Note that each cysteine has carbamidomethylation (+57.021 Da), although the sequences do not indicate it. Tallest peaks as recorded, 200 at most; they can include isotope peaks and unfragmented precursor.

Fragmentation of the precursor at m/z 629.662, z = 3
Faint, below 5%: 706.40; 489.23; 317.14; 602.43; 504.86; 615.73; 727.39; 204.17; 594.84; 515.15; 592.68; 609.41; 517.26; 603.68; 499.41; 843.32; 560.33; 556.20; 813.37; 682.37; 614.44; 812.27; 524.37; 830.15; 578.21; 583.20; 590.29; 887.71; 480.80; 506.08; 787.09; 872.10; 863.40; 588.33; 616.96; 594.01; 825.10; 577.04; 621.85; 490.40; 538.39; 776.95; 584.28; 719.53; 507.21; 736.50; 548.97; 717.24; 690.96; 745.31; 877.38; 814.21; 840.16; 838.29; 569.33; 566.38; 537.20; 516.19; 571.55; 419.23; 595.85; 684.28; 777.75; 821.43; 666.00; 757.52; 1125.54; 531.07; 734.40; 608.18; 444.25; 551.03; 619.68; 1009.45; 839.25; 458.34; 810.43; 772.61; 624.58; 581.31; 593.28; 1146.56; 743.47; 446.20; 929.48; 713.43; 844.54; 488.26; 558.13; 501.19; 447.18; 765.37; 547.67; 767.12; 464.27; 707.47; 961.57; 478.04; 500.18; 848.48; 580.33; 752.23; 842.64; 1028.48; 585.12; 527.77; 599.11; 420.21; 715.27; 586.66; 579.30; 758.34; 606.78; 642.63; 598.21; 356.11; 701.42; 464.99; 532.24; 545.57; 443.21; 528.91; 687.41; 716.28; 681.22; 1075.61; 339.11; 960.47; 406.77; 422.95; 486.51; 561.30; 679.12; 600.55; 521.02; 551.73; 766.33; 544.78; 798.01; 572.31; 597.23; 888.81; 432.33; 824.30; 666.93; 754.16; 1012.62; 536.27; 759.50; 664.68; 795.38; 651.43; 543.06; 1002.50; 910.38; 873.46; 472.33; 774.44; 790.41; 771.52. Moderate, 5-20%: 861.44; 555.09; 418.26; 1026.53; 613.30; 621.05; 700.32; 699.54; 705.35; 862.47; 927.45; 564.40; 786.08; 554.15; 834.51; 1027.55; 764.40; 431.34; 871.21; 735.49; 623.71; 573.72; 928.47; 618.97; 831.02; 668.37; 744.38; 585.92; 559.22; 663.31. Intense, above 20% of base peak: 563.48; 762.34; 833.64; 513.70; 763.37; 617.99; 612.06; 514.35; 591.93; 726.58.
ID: QVQDDILDVVGDTATLGK
Conf.: 99%
PTMs: none
Calculated monoisotopic mass: 1885.9633 Da
Matched intensity: 44%
Bonds covered: 10 of 17
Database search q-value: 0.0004
Organism: Escherichia coli
Measured neutral mass: 1885.964 Da
Specificity: one end was not made by the enzyme
Peaks accounted for: {"204.17": "y2", "317.14": "y3", "418.26": "y4", "419.23": "y4 isotope", "480.80": "y10++", "489.23": "y5", "513.70": "b9++", "563.48": "b10++", "590.29": "y6", "591.93": "b11++", "594.84": "y12++", "705.35": "y7", "706.40": "y7 isotope", "726.58": "b14-H2O++", "744.38": "y8-H2O", "745.31": "y8-H2O isotope", "762.34": "y8", "763.37": "y8 isotope", "786.08": "b15++", "833.64": "b16-H2O++", "861.44": "y9", "862.47": "y9 isotope", "927.45": "b8", "928.47": "b8 isotope", "1026.53": "b9", "1027.55": "b9 isotope", "1125.54": "b10"}

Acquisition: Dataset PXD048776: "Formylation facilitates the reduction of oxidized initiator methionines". The specimen is from Escherichia coli. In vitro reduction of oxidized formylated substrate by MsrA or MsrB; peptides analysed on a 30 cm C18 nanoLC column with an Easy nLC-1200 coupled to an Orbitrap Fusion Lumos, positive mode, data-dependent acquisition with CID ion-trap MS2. Sample details: method: C18 nanoLC, Orbitrap Fusion Lumos, positive mode, DDA CID. The enzyme used for digestion was trypsin. Fragmentation used: CID. Low-resolution MS/MS; allow 0.5 m/z on fragment masses.